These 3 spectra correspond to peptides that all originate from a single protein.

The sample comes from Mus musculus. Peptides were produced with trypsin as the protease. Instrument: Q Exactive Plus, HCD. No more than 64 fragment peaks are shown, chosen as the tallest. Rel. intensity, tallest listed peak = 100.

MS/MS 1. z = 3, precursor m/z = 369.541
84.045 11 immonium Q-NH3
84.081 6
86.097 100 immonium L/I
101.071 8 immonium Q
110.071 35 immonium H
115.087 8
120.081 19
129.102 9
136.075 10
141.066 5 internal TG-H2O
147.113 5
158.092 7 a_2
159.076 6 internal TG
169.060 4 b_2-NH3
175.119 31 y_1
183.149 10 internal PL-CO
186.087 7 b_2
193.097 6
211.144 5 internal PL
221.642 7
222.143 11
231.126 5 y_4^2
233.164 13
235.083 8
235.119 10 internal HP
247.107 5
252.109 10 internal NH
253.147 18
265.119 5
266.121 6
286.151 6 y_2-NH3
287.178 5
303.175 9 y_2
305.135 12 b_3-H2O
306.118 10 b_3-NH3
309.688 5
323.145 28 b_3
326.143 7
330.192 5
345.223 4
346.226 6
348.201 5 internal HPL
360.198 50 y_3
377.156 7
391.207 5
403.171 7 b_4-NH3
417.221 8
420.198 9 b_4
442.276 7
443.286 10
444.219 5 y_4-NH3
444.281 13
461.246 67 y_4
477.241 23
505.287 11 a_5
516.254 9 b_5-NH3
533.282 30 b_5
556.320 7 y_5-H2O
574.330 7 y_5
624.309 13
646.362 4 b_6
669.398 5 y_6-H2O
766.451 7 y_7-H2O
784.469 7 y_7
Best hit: ANHPLLTGQR - very high

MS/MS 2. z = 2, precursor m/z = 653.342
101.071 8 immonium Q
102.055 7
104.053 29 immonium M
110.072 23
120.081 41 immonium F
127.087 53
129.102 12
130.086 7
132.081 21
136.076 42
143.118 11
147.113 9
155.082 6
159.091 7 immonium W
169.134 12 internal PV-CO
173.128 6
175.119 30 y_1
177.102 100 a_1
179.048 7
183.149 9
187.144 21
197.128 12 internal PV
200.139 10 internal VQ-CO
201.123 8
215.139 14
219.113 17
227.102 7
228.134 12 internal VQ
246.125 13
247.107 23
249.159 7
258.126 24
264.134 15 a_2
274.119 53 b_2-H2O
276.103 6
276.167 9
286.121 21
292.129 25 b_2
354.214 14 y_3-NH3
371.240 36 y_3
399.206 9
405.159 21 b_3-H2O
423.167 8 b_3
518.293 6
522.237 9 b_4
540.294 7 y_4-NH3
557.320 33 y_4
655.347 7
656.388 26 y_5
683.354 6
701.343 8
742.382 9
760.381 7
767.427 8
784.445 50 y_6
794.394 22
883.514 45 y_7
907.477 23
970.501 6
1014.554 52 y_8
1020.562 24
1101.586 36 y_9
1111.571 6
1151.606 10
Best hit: (+57.02)-FSMVQVWPVR - high

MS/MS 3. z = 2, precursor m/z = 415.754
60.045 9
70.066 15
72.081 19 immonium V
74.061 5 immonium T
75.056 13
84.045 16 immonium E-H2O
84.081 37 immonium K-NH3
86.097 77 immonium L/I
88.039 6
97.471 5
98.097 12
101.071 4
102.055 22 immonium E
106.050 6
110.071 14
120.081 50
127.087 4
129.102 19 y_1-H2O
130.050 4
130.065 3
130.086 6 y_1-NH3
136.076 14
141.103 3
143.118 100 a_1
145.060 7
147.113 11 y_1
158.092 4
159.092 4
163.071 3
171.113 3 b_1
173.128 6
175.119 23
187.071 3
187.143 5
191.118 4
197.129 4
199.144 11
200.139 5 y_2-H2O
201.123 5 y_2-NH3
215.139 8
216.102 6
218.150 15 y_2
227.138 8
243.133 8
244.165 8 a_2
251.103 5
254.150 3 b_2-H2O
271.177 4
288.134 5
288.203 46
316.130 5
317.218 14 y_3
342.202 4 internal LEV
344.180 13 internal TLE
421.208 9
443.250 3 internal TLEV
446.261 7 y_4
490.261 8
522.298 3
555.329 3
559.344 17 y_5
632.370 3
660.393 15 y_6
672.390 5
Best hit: (+57.02)-ITLEVAK - high

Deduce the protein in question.
V-type proton ATPase catalytic subunit A (Atp6v1a, P50516).

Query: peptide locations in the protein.
FSMVQVWPVR (203-212), ANHPLLTGQR (223-232), ITLEVAK (507-513).

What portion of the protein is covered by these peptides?
4%, that is 27 of 617 residues.